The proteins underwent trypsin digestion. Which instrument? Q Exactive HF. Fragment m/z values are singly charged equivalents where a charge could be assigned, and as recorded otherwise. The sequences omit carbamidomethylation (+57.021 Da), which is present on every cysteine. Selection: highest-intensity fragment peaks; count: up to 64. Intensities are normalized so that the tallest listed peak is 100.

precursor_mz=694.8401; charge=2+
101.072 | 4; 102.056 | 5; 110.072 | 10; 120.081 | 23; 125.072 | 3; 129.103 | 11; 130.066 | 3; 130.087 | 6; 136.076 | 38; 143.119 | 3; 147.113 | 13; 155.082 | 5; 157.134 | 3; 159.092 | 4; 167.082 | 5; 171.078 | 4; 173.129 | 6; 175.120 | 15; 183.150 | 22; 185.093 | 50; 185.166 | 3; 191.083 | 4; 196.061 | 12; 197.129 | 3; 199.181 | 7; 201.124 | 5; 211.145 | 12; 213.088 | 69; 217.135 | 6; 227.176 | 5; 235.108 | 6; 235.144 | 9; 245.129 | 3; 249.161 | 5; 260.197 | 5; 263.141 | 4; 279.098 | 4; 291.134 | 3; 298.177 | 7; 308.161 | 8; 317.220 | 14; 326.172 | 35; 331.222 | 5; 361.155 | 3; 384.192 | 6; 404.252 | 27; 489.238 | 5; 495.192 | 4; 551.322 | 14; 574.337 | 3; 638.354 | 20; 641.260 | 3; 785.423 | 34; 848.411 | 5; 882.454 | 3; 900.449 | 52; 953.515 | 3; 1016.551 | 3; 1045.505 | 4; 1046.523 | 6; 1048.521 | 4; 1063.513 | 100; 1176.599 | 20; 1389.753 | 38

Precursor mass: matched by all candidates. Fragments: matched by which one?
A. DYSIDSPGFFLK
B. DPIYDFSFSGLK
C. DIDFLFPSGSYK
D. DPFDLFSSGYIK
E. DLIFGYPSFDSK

B fits best. Ion matches (b and y): 3 for A, 13 for B, 2 for C, 4 for D and 1 for E.

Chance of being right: 99%
Fragment ions:
* 147.113 = y1
* 260.197 = y2
* 317.220 = y3
* 404.252 = y4
* 551.322 = y5
* 638.354 = y6
* 785.423 = y7
* 900.449 = y8
* 1063.513 = y9
* 1176.599 = y10
* 213.088 = b2
* 326.172 = b3
* 489.238 = b4
* 129.103 = y1-H2O
* 130.087 = y1-NH3
* 1045.505 = y9-H2O
* 308.161 = b3-H2O
* 185.093 = a2
* 298.177 = a3
* 183.150 = internal PI-CO
* 211.145 = internal PI
* 235.108 = internal FS
* 279.098 = internal YD
* 120.081 = F immonium
* 136.076 = Y immonium